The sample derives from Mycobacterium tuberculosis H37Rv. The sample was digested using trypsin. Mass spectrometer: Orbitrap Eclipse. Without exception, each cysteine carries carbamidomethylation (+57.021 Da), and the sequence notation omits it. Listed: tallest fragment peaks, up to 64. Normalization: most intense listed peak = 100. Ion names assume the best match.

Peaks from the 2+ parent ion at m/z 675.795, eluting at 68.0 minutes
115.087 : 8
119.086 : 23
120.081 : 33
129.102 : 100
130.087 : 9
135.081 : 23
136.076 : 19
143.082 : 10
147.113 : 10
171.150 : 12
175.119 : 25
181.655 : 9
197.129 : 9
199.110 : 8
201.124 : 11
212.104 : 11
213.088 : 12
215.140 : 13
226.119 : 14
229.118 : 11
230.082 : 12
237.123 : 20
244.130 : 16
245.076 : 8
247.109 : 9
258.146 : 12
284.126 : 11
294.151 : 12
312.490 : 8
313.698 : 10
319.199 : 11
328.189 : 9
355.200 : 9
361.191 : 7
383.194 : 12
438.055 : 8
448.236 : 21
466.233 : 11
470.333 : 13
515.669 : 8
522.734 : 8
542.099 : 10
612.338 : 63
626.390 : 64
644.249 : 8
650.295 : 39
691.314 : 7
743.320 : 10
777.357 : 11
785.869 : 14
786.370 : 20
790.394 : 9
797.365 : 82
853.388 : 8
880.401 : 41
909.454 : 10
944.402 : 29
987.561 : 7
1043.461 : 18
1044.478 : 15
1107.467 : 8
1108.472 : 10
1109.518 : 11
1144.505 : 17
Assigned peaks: {"y1 +R": 175.12, "y3 +CL": 448.24, "y5 +SD": 650.30, "y6 +F": 797.37, "y7 +M[Oxidation]": 944.40, "y8 +Y": 1107.47, "b2 +AA": 143.08, "b3 +T": 244.13, "y7-CH4SO": 880.40, "y8-CH4SO": 1043.46, "b3-H2O": 226.12, "a2": 115.09, "imm F": 120.08, "imm Y": 136.08, "y8 iso1": 1108.47}
Putative IDs:
#1 AATYM[Oxidation]FSDCLR 99%
Bond coverage: 7 of 10; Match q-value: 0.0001; Taxon: Mycobacterium tuberculosis; Observed mass: 1349.575 Da; Order not fixed by the main ion series: S7-D8, C9-L10